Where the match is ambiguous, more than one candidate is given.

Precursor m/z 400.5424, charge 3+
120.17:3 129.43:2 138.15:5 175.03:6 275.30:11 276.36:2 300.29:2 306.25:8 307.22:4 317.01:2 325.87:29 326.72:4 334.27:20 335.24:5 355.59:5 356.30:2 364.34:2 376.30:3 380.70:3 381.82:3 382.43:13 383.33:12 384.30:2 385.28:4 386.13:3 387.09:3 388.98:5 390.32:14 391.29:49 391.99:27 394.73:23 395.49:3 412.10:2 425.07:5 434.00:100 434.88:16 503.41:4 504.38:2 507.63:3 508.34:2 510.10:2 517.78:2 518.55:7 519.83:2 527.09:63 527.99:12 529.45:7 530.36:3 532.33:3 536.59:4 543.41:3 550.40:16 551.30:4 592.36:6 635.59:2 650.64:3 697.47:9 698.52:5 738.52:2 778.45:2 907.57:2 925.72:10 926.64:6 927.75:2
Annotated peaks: 275.30 -> y2 +KK, 390.32 -> y3 +D, 503.41 -> y4 +I, 650.64 -> y5 +F, 325.87 -> y5^2, 434.00 -> y7^2 +TD, 527.09 -> y8^2 +W, 334.27 -> b2 +FW, 550.40 -> b4 +TD, 697.47 -> b5 +F, 925.72 -> b7 +ID, 532.33 -> b4-H2O, 306.25 -> a2, 394.73 -> prec-H2O^3, 551.30 -> b4+i, 926.64 -> b7+i
Top candidate: FWTDFIDKK
Posterior probability: 99%
Mods: none; Chemical formula: C59H82N12O15; Explained intensity: 55%; Cleavages seen: 6 of 8; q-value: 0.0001; Measured neutral mass: 1198.605 Da

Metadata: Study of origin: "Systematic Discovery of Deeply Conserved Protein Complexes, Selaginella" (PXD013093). The biological source of the sample is Selaginella moellendorffii. Experimental condition: run type: fraction series; material: green tissue; extract: native protein extract, size exclusion chromatography; fraction: SEC fraction 26. The digest was prepared with trypsin. The instrument used was Orbitrap Fusion Lumos. Fragment tolerance: 0.5 m/z.